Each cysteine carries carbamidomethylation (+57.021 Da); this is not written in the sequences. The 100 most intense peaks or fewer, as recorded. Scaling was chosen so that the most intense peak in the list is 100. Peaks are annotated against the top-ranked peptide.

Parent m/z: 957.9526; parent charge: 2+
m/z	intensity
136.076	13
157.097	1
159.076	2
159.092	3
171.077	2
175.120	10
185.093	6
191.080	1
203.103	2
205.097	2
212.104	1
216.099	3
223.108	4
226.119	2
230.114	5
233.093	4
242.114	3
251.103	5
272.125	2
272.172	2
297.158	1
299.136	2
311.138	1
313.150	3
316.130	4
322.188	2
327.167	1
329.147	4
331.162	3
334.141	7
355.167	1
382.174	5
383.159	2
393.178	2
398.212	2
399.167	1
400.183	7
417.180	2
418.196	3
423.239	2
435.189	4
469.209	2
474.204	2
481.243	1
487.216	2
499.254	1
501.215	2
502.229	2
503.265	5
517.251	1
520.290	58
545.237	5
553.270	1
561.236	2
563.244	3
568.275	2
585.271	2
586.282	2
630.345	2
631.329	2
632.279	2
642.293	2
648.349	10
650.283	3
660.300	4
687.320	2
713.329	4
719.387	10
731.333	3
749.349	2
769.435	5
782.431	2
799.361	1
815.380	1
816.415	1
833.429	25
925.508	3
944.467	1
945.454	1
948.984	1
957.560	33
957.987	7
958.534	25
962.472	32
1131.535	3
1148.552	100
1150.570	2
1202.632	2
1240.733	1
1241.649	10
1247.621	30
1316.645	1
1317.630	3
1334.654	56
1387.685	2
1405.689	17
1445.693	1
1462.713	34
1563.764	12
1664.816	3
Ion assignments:
175.120: y1+
322.188: y2+
423.239: y3+
520.290: y4+
648.349: y5+
719.387: y6+
833.429: y7+
962.472: y8+
1148.552: y9+
1247.621: y10+
1334.654: y11+
1405.689: y12+
1462.713: y13+
1563.764: y14+
1664.816: y15+
251.103: b2+
503.265: y4-NH3+
944.467: y8-H2O+
945.454: y8-NH3+
1131.535: y9-NH3+
1316.645: y11-H2O+
1317.630: y11-NH3+
1387.685: y12-H2O+
1445.693: y13-NH3+
233.093: b2-H2O+
334.141: b3-H2O+
435.189: b4-H2O+
563.244: b6-H2O+
650.283: b7-H2O+
749.349: b8-H2O+
223.108: a2+
159.076: int TG
185.093: int TT-H2O
203.103: int TT
212.104: int TGA-H2O
216.099: int GAS
226.119: int QP
230.114: int TGA
297.158: int AQP
316.130: int WE
327.167: int QPT
331.162: int TTGA
502.229: int SVWE
136.076: imm. Y
159.092: imm. W
Rank 1: YSTTGASVWENAQPTFR
ID confidence: 99%
Mass error: -0.1 ppm
Explained intensity: 73%
Protein match: Amidophosphoribosyltransferase (purF, A0ABY3Z4F9)
Neutral mass: 1913.891 Da
Order not shown by the fragments: Y1-S2

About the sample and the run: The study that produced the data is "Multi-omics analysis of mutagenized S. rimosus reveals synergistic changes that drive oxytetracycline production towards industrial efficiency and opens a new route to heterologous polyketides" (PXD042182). Species sampled: Streptomyces rimosus subsp. rimosus. Experimental condition: material: cells. Digestion: trypsin. The measurements were made on Q Exactive HF. These are deconvoluted peaks, so an ion of higher charge, the precursor included, can appear at its 1+ m/z.